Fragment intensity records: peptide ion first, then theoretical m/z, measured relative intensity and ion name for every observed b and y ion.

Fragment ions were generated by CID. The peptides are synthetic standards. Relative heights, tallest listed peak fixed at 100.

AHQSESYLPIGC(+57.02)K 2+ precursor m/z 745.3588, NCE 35
209.103	5 b2
307.143	2 y2
337.162	19 b3
344.197	1 y6^2
364.165	14 y3
402.170	1 b7^2
424.194	5 b4
469.244	1 y8^2
477.249	3 y4
507.238	1 b9^2
553.237	13 b5
563.780	1 b10^2
574.302	100 y5
577.282	1 y10^2
592.291	1 b11^2
640.269	8 b6
641.311	4 y11^2
672.306	1 b12^2
687.386	23 y6
709.840	30 y12^2
803.332	16 b7
850.449	15 y7
916.416	76 b8
937.481	42 y8
1013.469	2 b9
1066.524	19 y9
1126.553	16 b10
1153.556	66 y10
1183.574	2 b11
1281.614	68 y11
1343.605	4 b12
1418.673	1 y12

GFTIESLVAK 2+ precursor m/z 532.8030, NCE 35
205.097	30 b2
218.150	36 y2
259.171	1 y5^2
306.145	32 b3
317.218	39 y3
380.234	4 y7^2
419.229	36 b4
430.302	18 y4
430.758	67 y8^2
504.292	29 y9^2
517.334	64 y5
548.271	15 b5
635.304	16 b6
646.377	100 y6
748.388	31 b7
759.461	57 y7
847.456	59 b8
860.509	93 y8
918.493	22 b9

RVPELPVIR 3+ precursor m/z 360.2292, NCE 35
144.605	1 y2^2
175.119	1 y1
177.118	1 b3^2
194.139	1 y3^2
242.666	100 y4^2
256.177	1 b2
288.203	3 y2
298.182	34 b5^2
299.208	6 y5^2
346.708	6 b6^2
353.230	1 b3
387.271	4 y3
396.242	2 b7^2
412.255	1 y7^2
452.784	1 b8^2
461.790	1 y8^2
482.272	36 b4
484.324	56 y4
595.356	39 b5
597.408	3 y5
692.409	1 b6
726.451	1 y6
791.477	1 b7

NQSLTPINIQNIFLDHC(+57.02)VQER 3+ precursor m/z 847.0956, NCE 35
243.109	2 b2
266.148	1 y4^2
304.162	1 y2
330.141	2 b3
346.163	1 y5^2
414.693	1 y6^2
432.220	1 y3
443.225	1 b4
472.206	1 y7^2
531.289	1 y4
544.273	6 b5
602.282	1 y9^2
641.325	1 b6
658.824	1 y10^2
691.319	1 y5
715.846	1 y11^2
754.409	1 b7
779.875	2 y12^2
828.378	2 y6
836.417	3 y13^2
893.439	2 y14^2
924.984	1 b16^2
943.405	1 y7
949.981	1 y15^2
981.536	1 b9
998.507	100 y16^2
1049.031	90 y17^2
1054.533	1 b18^2
1056.489	1 y8
1105.573	40 y18^2
1109.595	1 b10
1118.563	1 b19^2
1149.089	87 y19^2
1183.084	1 b20^2
1203.557	1 y9
1223.638	1 b11
1316.642	1 y10
1336.722	1 b12
1430.685	1 y11
1483.790	1 b13
1558.743	1 y12
1596.874	1 b14

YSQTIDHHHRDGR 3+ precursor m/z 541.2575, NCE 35
175.119	4 y1
232.140	23 y2
251.103	3 b2
252.138	3 y4^2
320.667	3 y5^2
347.167	3 y3
379.161	18 b3
389.197	13 y6^2
457.726	100 y7^2
480.209	15 b4
491.723	13 b8^2
515.240	60 y8^2
560.252	20 b9^2
571.782	27 y9^2
593.293	3 b5
622.306	70 y10^2
638.302	1 b10^2
686.335	54 y11^2
695.816	26 b11^2
708.320	10 b6
724.327	7 b12^2
729.851	26 y12^2
845.379	1 b7
982.438	1 b8

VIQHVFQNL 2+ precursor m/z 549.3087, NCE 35
213.160	3 b2
239.642	1 b4^2
246.145	19 y2
341.218	1 b3
374.203	11 y3
379.203	1 y6^2
426.740	3 b7^2
443.233	2 y7^2
478.277	2 b4
483.761	100 b8^2
499.775	1 y8^2
521.272	14 y4
577.346	18 b5
620.340	3 y5
724.414	23 b6
757.399	3 y6
852.473	45 b7
885.458	8 y7
966.516	7 b8

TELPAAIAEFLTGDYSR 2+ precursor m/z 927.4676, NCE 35
262.151	1 y2
344.182	4 b3
425.214	14 y3
441.234	1 b4
512.271	2 b5
540.241	11 y4
544.256	1 y9^2
583.309	14 b6
597.263	49 y5
636.317	1 y11^2
696.393	23 b7
698.310	55 y6
707.354	1 y13^2
755.880	100 y14^2
767.430	12 b8
811.394	27 y7
812.422	36 y15^2
896.472	19 b9
958.463	34 y8
1043.541	18 b10
1087.505	37 y9
1156.625	24 b11
1158.543	87 y10
1257.672	22 b12
1271.627	33 y11
1314.694	5 b13
1342.664	12 y12
1413.701	3 y13
1429.721	6 b14
1510.754	37 y14
1592.784	4 b15
1623.838	2 y15
1679.816	2 b16

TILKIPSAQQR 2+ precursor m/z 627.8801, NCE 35
175.119	1 y1
215.139	4 b2
285.205	1 b5^2
295.156	3 y5^2
303.178	1 y2
328.223	5 b3
333.731	1 b6^2
343.683	1 y6^2
377.247	1 b7^2
400.225	1 y7^2
431.236	1 y3
456.318	10 b4
464.272	6 y8^2
502.273	1 y4
520.814	14 y9^2
569.402	38 b5
577.356	2 y10^2
589.305	4 y5
666.455	1 b6
686.358	100 y6
753.487	1 b7
799.442	28 y7
824.524	1 b8
927.537	7 y8
952.583	1 b9
1040.621	3 y9
1080.641	1 b10
1153.705	1 y10